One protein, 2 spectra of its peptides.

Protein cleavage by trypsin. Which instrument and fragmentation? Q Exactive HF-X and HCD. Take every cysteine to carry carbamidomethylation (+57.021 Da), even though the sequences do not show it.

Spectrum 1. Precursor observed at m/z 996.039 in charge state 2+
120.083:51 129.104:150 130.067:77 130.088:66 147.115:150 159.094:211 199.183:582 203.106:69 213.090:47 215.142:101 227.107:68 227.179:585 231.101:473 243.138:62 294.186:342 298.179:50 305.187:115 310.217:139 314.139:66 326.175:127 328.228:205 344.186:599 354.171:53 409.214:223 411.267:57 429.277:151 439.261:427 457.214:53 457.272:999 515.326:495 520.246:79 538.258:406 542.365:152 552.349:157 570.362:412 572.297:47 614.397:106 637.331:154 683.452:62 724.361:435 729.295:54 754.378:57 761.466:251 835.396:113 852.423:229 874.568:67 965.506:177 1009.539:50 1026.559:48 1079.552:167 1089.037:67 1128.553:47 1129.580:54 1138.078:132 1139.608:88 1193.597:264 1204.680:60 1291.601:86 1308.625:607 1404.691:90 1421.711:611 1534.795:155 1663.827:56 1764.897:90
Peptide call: IITEIIDNNLQSVEDFK [almost certain]
Fragment assignments:
b4 457.272
y12 1421.711
y11 1308.625
internal-ITE 344.186
b2 227.179
a2 199.183
internal-TE 231.101
y6 724.361
b4-H2O 439.261
b5 570.362
y4 538.258
y2 294.186
y10 1193.597
y7 852.423
y3 409.214
b3 328.228
y8 965.506
y9 1079.552
b5-H2O 552.349
y13 1534.795
y5 637.331
a5 542.365
a4 429.277
y1-H2O 129.104
y1 147.115
b3-H2O 310.217
internal-ITE-H2O 326.175
y7-NH3 835.396
internal-IT 215.142
y12-NH3 1404.691
y15 1764.897
y11-NH3 1291.601
y4-H2O 520.246
internal-TE-CO 203.106
y1-NH3 130.088
internal-EI 243.138
y14 1663.827
immonium F 120.083
b9-NH3 1009.539
b9 1026.559
internal-TE-H2O 213.090

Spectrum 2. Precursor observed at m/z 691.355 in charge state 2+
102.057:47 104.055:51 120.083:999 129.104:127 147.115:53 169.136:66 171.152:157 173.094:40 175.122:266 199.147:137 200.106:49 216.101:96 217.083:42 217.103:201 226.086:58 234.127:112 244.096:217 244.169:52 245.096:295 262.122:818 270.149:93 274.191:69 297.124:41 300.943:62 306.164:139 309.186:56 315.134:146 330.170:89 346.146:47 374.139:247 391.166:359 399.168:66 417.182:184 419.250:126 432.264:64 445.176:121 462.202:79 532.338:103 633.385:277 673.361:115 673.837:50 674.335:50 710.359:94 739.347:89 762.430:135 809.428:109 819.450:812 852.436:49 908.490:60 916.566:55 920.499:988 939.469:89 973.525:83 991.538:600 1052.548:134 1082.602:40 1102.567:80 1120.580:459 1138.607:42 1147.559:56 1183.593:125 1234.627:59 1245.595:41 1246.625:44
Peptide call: FNEATGETLLMR [almost certain]
Fragment assignments:
immonium F 120.083
y8 920.499
b2 262.122
y7 819.450
y9 991.538
y10 1120.580
b3 391.166
b2-NH3 245.096
y5 633.385
y1 175.122
b3-NH3 374.139
internal-NE 244.096
internal-NEA 315.134
y2 306.164
y6 762.430
y3 419.250
b4-NH3 445.176
a2 234.127
y4 532.338
internal-NE-CO 216.101
y9-H2O 973.525
y10-H2O 1102.567
b4 462.202
y11 1234.627
internal-NE-H2O 226.086
immonium M 104.055
immonium E 102.057
internal-NEA-H2O 297.124
internal-AT 173.094
Likely interfering peptide: VVMGSVVYDGSLR, 2+, precursor 691.37. Ions: b2 199.147, y4 432.264, y6 710.359, y7 809.428, y8 908.490, y10 1052.548, y11 1183.593

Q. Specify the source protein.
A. Aspartyl/glutamyl-tRNA(Asn/Gln) amidotransferase subunit B (gatB, A0A1D2LXJ6, Brochothrix thermosphacta).

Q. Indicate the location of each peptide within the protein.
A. FNEATGETLLMR (249-260), IITEIIDNNLQSVEDFK (422-438).

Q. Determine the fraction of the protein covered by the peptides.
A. The sequence coverage is 29 of 476 residues, equal to 6%.